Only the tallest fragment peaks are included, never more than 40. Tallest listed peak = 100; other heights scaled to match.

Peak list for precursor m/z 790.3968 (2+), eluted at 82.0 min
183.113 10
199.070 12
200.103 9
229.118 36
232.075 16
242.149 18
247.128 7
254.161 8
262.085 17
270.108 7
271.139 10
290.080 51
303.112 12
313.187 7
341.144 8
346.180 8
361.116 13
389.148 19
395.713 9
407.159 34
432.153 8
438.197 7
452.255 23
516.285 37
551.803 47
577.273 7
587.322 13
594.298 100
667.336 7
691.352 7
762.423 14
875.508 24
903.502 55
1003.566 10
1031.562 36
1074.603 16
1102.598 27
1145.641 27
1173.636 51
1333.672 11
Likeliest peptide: RPPAGDPVIQAAC[+57.0215]EV - secure
PTMs: carbamidomethylation on C13
Chemical formula: C67H110N20O22S
Theoretical neutral mass: 1578.7824 Da
Share of listed intensity explained: 96%
Backbone bonds with an ion: 9 of 14
Protein match: Uncharacterized protein (SPO1808, Q5LSG0)
Position in protein: 169-183
Taxon: Ruegeria pomeroyi
Neutral mass: 1578.779 Da
Residues the ladder does not order: R1-P2, P3-D6, E14-V15
Fragment ions: QA internal = 200.103; y2-H2O = 229.118; AC[+57.0215] internal = 232.075; IQ internal = 242.149; y2 = 247.128; b2 = 254.161; C[+57.0215]E-CO internal = 262.085; GDP internal = 270.108; QAA internal = 271.139; C[+57.0215]E internal = 290.080; AAC[+57.0215] internal = 303.112; IQA internal = 313.187; PAGD internal = 341.144; b7²⁺ = 346.180; AC[+57.0215]E internal = 361.116; y3-H2O = 389.148; b8²⁺ = 395.713; y3 = 407.159; AAC[+57.0215]E internal = 432.153; PPAGD internal = 438.197; b9²⁺ = 452.255; b10²⁺ = 516.285; b11²⁺ = 551.803; b6-NH3 = 577.273; b12²⁺ = 587.322; b6 = 594.298; b13²⁺ = 667.336; b7 = 691.352; a9 = 875.508; b9 = 903.502; a10 = 1003.566; b10 = 1031.562; a11 = 1074.603; b11 = 1102.598; a12 = 1145.641; b12 = 1173.636; b13 = 1333.672

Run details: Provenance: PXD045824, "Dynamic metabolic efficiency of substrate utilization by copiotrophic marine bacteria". The study covers Alteromonas macleodii and Ruegeria pomeroyi DSS-3. The sample: strain: DSS-3; material: cells; medium: acetate. The digestion used trypsin. The peptides were measured on Orbitrap Fusion.